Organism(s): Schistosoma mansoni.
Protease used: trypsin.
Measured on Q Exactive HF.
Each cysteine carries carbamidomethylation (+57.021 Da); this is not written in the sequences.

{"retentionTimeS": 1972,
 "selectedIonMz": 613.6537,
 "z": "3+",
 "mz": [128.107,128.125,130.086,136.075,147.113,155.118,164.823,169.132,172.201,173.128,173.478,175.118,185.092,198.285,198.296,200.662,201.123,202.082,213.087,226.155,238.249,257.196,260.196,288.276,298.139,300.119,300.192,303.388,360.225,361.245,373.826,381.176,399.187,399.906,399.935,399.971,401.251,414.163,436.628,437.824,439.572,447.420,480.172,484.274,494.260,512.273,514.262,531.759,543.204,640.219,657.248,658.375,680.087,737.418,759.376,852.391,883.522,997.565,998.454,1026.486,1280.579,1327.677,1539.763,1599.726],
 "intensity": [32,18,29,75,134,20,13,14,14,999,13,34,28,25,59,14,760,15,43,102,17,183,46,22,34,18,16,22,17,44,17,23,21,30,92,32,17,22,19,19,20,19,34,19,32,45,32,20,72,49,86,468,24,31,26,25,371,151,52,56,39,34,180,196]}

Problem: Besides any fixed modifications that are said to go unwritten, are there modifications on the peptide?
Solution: No modification to report.

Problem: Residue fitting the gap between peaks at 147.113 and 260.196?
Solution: Spacing 113.083 -> leucine or isoleucine (L/I), residue mass 113.084.

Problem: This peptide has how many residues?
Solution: The peptide is 17 residues long.

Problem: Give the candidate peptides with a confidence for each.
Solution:
- TVVPDSNENPKPAETLK (confident, 99%)

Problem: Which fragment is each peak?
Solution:
173.128	a2
201.123	b2
658.375	y6
883.522	y8
1539.763	y14
997.565	y9
147.113	y1
226.155	int. PK
657.248	int. PDSNEN
543.204	int. PDSNE
260.196	y2
512.273	b5
361.245	y3
213.087	int. PD
298.139	int. PAE
1327.677	y12
494.260	b5-H2O
130.086	y1-NH3
185.092	int. PD-CO
414.163	int. PDSN
399.187	int. VPDS
484.274	a5
300.119	int. PDS
300.192	b3
202.082	int. SN